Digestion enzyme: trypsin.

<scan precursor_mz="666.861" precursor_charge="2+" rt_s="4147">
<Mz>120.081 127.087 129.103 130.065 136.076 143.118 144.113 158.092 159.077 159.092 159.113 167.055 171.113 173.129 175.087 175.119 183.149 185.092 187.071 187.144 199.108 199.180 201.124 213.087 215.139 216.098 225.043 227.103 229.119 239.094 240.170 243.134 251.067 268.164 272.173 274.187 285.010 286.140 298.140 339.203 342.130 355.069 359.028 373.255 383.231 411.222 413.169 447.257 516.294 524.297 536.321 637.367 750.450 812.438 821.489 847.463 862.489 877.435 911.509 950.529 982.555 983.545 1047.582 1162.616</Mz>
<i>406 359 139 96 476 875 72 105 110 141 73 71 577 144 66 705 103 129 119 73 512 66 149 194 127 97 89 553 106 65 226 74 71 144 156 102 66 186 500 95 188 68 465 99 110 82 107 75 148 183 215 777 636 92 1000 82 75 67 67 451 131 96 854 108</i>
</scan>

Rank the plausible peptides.
1) GLDPEAITYVVR: very high

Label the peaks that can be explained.
821.489 -> y7 | 143.118 -> a2 | 1047.582 -> y9 | 637.367 -> y5 | 175.119 -> y1 | 750.450 -> y6 | 171.113 -> b2 | 227.103 -> int. PE | 199.108 -> int. PE-CO | 298.140 -> int. PEA | 136.076 -> immonium Y | 950.529 -> y8 | 536.321 -> y4 | 213.087 -> int. DP | 342.130 -> int. DPE | 286.140 -> b3 | 524.297 -> y9^2 | 201.124 -> int. LD-CO | 185.092 -> int. DP-CO | 215.139 -> int. IT | 1162.616 -> y10 | 413.169 -> int. DPEA | 229.119 -> int. LD | 158.092 -> y1-NH3 | 274.187 -> y2 | 373.255 -> y3 | 411.222 -> int. PEAI | 187.144 -> int. IT-CO

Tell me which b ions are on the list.
b2 and b3.

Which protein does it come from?
Pentafunctional AROM polypeptide (PTSG_11780, F2TYU1, Salpingoeca rosetta), residues 213 to 224.

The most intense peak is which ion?
Ion: y7. m/z: 821.489. Corresponds to the last 7 residues (AITYVVR), charge 1+.

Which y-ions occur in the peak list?
y1, y2, y3, y4, y5, y6, y7, y8, y9 and y10.